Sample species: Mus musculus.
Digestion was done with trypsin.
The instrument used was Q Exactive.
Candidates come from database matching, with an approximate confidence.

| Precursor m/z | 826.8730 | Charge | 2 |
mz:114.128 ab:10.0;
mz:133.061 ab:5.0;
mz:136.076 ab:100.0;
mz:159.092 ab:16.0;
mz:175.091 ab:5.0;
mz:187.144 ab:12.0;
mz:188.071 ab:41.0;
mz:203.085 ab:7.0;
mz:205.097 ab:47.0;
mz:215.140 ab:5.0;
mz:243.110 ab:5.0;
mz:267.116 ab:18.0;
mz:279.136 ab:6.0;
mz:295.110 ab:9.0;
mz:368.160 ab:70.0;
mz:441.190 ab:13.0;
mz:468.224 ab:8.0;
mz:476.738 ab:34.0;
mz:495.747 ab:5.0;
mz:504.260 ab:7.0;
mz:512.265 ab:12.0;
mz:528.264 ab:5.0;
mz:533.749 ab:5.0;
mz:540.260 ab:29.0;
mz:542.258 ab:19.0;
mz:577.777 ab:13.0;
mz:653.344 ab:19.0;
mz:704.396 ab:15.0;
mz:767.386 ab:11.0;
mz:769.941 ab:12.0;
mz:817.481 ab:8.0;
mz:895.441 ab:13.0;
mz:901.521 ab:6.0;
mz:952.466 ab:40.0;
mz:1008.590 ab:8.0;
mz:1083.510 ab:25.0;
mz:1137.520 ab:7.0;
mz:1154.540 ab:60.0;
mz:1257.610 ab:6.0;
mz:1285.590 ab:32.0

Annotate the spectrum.
205.097 y1 +W | 368.160 y2 +Y | 203.085 b2 +AM | 441.190 b4 +TH | 540.260 b5 +V | 653.344 b6 +I | 767.386 b7 +N | 895.441 b8 +Q | 952.466 b9 +G | 476.738 b9++ | 1083.510 b10 +M | 542.258 b10++ | 1154.540 b11 +A | 577.777 b11++ | 1285.590 b12 +M | 468.224 b9-NH3++ | 533.749 b10-NH3++ | 1137.520 b11-NH3 | 175.091 a2 | 512.265 a5 | 243.110 NQ internal | 267.116 MY-CO internal | 295.110 MY internal | 136.076 imm(Y) | 159.092 imm(W)

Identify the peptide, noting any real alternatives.
AMTHVINQGMAMYW
Posterior probability: 0.99